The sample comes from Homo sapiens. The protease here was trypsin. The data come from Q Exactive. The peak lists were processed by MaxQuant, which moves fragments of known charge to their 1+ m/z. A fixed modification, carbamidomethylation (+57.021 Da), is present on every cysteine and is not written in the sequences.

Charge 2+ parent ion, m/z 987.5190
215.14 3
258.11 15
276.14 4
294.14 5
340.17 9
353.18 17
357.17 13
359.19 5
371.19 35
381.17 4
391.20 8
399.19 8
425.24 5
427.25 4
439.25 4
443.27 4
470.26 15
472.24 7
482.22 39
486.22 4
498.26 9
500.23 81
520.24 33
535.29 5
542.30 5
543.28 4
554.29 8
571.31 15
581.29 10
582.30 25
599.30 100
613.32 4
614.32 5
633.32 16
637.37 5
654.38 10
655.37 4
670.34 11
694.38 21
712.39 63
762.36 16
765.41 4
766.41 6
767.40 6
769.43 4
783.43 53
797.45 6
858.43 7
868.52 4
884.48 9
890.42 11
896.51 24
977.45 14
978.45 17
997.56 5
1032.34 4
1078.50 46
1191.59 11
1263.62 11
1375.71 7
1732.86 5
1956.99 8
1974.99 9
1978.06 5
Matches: {"ELQEVIALTSQELEESR": "high"}
Elemental formula: C83H140N22O33; Theoretical neutral mass: 1972.9953 Da; Error: +14.2 ppm; Intensity explained: 71%; Backbone bonds with an ion: 12 of 16; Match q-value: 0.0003; Source protein: Golgin subfamily A member 3 (GOLGA3, Q08378)
Peak annotations:
215.14 → a_2
353.18 → b_3-H2O
357.17 → int. QEV
371.19 → b_3
391.20 → y_3
472.24 → a_4
482.22 → b_4-H2O
500.23 → b_4
520.24 → y_4
571.31 → a_5
581.29 → b_5-H2O
599.30 → b_5
633.32 → y_5
694.38 → b_6-H2O
712.39 → b_6
762.36 → y_6
765.41 → b_7-H2O
766.41 → b_7-NH3
783.43 → b_7
868.52 → a_8
890.42 → y_7
896.51 → b_8
977.45 → y_8
997.56 → b_9
1078.50 → y_9
1191.59 → y_10
1375.71 → y_12